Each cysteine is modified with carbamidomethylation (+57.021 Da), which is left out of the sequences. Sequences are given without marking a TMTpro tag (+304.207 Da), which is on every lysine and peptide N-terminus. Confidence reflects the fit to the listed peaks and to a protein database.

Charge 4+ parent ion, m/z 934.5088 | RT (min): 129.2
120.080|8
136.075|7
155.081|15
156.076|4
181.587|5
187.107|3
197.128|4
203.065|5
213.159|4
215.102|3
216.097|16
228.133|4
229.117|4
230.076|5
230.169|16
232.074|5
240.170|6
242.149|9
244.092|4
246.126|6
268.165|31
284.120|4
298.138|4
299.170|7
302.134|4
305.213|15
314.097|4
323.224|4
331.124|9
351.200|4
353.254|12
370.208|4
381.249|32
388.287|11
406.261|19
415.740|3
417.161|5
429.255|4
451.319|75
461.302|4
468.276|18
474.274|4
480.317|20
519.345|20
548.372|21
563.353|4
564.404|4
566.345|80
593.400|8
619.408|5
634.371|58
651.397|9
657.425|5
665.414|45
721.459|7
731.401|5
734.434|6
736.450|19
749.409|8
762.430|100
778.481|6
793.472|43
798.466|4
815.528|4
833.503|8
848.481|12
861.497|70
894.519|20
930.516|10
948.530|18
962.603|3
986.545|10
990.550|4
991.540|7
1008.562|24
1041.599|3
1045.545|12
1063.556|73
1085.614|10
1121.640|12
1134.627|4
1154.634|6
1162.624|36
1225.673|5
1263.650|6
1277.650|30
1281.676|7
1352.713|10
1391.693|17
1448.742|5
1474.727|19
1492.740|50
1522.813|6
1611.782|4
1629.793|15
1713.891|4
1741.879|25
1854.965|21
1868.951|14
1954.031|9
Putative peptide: TLDQVSDVDNTPGLLVLQGLACLNTGAVDK
Reliability: high
Alternative assignments: n/a
Calculated mass: 3734.0057 Da
Bonds covered: 22 of 29
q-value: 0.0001
Order not fixed by the main ion series: P12-Q18, G19-L20
What each peak is: PG internal = 155.081 | VS internal = 187.107 | SD internal = 203.065 | LV internal = 213.159 | DV internal = 215.102 | NT internal = 216.097 | QV internal = 228.133 | LD internal = 229.117 | DN internal = 230.076 | AC internal = 232.074 | LQ internal = 242.149 | DQ internal = 244.092 | PGL internal = 268.165 | LQG internal = 299.170 | VSD internal = 302.134 | whole tag = 305.213 | DNT internal = 331.124 | QGLA internal = 370.208 | PGLL internal = 381.249 | b1 = 406.261 | SDVD internal = 417.161 | y1 = 451.319 | PGLLV internal = 480.317 | b2 = 519.345 | y2 = 566.345 | PGLLVL internal = 593.400 | b3 = 634.371 | y3 = 665.414 | a4 = 734.434 | y4 = 736.450 | b4 = 762.430 | y5 = 793.472 | a5 = 833.503 | b5 = 861.497 | y6 = 894.519 | b6-H2O = 930.516 | b6 = 948.530 | y7-H2O = 990.550 | y7-NH3 = 991.540 | y7 = 1008.562 | b7-H2O = 1045.545 | b7 = 1063.556 | y8 = 1121.640 | a8 = 1134.627 | b8 = 1162.624 | b9 = 1277.650 | y9 = 1281.676 | y10 = 1352.713 | b10 = 1391.693 | b11-H2O = 1474.727 | b11 = 1492.740 | y12 = 1522.813 | b13-NH3 = 1629.793 | b14-H2O = 1741.879 | b15-H2O = 1854.965 | b16-H2O = 1954.031

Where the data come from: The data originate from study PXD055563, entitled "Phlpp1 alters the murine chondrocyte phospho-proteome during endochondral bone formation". The origin of the sample is Mus musculus. Experimental condition: material: chondrocytes; extract: total protein (unenriched); fraction: 10. Digest: trypsin. Measurements were performed with Orbitrap Fusion Lumos as the instrument.